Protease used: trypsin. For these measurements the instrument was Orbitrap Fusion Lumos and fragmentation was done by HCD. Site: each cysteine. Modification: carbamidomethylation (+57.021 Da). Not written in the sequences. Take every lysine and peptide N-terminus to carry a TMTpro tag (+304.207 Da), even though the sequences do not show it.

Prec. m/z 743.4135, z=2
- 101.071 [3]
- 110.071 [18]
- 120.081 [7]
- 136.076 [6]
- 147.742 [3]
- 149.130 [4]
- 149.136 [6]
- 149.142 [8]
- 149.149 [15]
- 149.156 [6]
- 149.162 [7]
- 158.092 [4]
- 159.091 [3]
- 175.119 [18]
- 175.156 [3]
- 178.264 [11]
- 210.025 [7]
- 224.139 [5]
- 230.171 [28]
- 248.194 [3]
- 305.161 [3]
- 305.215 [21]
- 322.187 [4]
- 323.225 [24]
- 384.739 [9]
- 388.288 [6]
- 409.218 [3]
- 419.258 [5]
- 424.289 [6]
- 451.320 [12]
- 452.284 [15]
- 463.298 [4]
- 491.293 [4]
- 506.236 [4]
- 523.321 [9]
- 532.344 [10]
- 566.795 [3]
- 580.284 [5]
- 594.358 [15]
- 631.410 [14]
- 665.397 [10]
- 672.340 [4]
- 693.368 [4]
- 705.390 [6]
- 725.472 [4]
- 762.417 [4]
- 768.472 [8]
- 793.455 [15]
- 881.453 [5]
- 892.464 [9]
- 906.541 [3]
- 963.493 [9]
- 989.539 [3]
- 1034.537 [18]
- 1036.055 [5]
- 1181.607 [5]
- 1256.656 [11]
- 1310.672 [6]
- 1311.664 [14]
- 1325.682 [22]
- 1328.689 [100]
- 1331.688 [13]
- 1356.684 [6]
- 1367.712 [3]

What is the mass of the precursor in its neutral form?
1484.812 Da, calculated as (m/z − 1.00728) × 2.

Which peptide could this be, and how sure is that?
FAAAQIGNSFR
Match confidence: 99%

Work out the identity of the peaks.
| m/z | ion |
|---|---|
| 175.119 | y1 |
| 322.187 | y2 |
| 409.218 | y3 |
| 580.284 | y5 |
| 693.368 | y6 |
| 892.464 | y8 |
| 963.493 | y9 |
| 1034.537 | y10 |
| 452.284 | b1 |
| 523.321 | b2 |
| 594.358 | b3 |
| 665.397 | b4 |
| 793.455 | b5 |
| 906.541 | b6 |
| 158.092 | y1-NH3 |
| 305.161 | y2-NH3 |
| 506.236 | y4-NH3 |
| 424.289 | a1 |
| 101.071 | imm. Q |
| 120.081 | imm. F |
| 305.215 | tag ion |

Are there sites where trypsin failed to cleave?
No missed sites.

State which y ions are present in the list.
y1, y2, y3, y5, y6, y8, y9 and y10.

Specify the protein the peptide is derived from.
Glycine--tRNA ligase (Gars1, Q9CZD3), residues 311 to 321.